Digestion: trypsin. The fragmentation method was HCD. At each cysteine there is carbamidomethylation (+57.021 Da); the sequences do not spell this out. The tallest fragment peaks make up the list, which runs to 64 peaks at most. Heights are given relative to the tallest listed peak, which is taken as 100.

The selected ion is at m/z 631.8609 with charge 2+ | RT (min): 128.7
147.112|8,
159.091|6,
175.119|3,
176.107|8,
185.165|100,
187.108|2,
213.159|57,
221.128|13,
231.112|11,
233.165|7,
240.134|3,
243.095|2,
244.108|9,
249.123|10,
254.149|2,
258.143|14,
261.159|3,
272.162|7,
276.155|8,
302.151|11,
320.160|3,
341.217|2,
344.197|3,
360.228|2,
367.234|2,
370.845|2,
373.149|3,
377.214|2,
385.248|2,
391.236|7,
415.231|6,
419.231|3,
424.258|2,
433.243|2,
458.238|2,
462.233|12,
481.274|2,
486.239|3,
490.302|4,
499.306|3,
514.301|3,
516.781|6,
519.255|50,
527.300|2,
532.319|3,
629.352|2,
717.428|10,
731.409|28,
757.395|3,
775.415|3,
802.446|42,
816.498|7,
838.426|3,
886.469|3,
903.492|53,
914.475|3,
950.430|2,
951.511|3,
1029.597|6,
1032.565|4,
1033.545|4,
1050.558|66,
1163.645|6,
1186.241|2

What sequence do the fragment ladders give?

For precursor m/z 631.8609 and charge 2+: neutral mass 1261.707 Da.

y series (read from the C-terminus; start 19.018, water plus a proton):
y1 147.112: +128.094 = K
y2 276.155: +129.043 = E
y3 462.233: +186.078 = W
y4 519.255: +57.022 = G
y6 731.409: +212.154 = a gap that fits L/I + V (order open)
y7 802.446: +71.037 = A
y8 903.492: +101.046 = T
y9 1050.558: +147.066 = F
y10 1163.645: +113.087 = L/I
Interval from the last y ion to the full peptide (MH+): 99.07 = V

b ladder as read from the N-terminus, with a proton (1.007) as the base:
b2 213.159: +212.152 = a gap that fits L/I + V (order open)
b3 360.228: +147.069 = F

These steps get as far as VLFTA<212.154>GWEK, leaving the gaps open. L stands for leucine or isoleucine, which have the same mass.

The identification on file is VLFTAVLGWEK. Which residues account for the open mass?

212.154: VL, 212.152 by calculation
The whole peptide comes to 1261.707 Da, against 1261.707 measured.

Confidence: 99%
Identified fragments: y1 = 147.112, imm W = 159.091, a2 = 185.165, b2 = 213.159, int FT-CO = 221.128, int FT-H2O = 231.112, int LF-CO = 233.165, int GW = 244.108, int FT = 249.123, int TAV-H2O = 254.149, y2-H2O = 258.143, int LF = 261.159, int TAV = 272.162, y2 = 276.155, int FTA-H2O = 302.151, int FTA = 320.160, int AVLG = 341.217, b3 = 360.228, int GWE = 373.149, int FTAV = 419.231, int LFTA = 433.243, y3 = 462.233, b5-H2O = 514.301, y9-H2O(2+) = 516.781, y4 = 519.255, y6 = 731.409, y7 = 802.446, y8-NH3 = 886.469, y8 = 903.492, y9 = 1050.558, y10 = 1163.645